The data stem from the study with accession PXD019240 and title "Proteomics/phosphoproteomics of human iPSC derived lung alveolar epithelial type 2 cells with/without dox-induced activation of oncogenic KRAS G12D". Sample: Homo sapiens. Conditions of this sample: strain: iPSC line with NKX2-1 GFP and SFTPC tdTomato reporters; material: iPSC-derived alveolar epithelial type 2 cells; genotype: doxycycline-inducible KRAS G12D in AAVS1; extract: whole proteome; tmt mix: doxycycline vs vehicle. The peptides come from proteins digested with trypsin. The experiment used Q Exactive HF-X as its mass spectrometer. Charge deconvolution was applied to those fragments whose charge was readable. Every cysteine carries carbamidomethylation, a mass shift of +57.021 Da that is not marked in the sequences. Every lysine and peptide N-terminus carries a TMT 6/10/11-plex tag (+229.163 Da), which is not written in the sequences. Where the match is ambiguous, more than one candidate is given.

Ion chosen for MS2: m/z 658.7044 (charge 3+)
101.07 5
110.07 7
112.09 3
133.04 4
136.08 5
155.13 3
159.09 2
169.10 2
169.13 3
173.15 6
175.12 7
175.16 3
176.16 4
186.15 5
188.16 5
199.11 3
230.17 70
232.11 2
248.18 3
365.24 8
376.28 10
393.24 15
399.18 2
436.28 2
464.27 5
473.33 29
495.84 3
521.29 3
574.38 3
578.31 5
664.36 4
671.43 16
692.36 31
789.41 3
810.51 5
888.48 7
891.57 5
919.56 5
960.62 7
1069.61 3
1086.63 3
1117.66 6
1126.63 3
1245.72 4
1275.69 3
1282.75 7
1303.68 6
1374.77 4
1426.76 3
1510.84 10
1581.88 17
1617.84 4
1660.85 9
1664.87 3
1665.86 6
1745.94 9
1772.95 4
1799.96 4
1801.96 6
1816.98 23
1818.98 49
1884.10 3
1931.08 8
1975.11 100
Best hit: YAGGNPVCVRPTPK [very high]
Modified residues: only the fixed ones
Calculated mass: 1973.0922 Da
Mass error: -0.4 ppm
Intensity explained: 46%
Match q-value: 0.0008
Explained peaks:
mz,ion
230.17,intact tag
692.36,b5
473.33,y2
1581.88,y13
671.43,y4
393.24,b1
376.28,y1
1510.84,y12
365.24,a1
888.48,b7
1282.75,y9
1303.68,b10
810.51,y5-17
464.27,b2
136.08,immonium Y
578.31,b4
664.36,a5
133.04,immonium C(cam)
1086.63,y7
789.41,b6
1069.61,y7-17
112.09,immonium R-17
521.29,b3
1275.69,a10
574.38,y3
436.28,a2